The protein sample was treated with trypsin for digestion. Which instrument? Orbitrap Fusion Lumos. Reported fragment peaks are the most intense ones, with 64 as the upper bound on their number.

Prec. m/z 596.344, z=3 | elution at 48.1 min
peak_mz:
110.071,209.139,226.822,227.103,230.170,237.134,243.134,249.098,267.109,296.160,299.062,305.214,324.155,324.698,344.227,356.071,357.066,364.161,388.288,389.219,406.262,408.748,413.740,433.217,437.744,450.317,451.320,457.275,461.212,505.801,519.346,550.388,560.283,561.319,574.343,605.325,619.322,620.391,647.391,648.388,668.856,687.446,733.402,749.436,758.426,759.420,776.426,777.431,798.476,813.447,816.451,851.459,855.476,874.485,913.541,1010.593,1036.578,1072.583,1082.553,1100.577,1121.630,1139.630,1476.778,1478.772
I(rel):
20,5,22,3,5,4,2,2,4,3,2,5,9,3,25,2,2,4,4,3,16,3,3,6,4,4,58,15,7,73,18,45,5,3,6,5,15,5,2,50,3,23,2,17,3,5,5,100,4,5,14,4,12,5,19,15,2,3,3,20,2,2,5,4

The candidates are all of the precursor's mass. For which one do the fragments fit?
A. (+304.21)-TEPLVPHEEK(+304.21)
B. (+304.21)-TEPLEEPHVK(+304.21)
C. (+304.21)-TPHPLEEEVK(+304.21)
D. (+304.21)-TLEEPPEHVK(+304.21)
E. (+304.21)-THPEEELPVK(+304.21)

(D)
Match counts for b and y ions: 3 for A, 11 for B, 5 for C, 18 for D and 5 for E.

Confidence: 0.99
Explained peaks: [(777.431, "b4"), (505.801, "y6^2"), (451.320, "y1"), (648.388, "b3"), (550.388, "y2"), (344.227, "y3^2"), (687.446, "y3"), (1100.577, "b7"), (110.071, "H immonium"), (913.541, "y5"), (519.346, "b2"), (749.436, "a4"), (406.262, "b1"), (1010.593, "y6"), (457.275, "y5^2"), (619.322, "b8^2"), (324.155, "int EPP"), (461.212, "int PPEH"), (874.485, "b5"), (209.139, "int HV-CO"), (620.391, "a3"), (305.214, "tag ion"), (560.283, "int PPEHV"), (759.420, "b4-H2O"), (237.134, "int HV"), (798.476, "y4-H2O"), (267.109, "int EH"), (364.161, "int PEH"), (561.319, "y7-H2O^2"), (1072.583, "a7"), (408.748, "y4^2"), (668.856, "b9^2"), (227.103, "int EP"), (249.098, "int EH-H2O"), (1121.630, "y7-H2O"), (243.134, "int LE"), (1139.630, "y7")]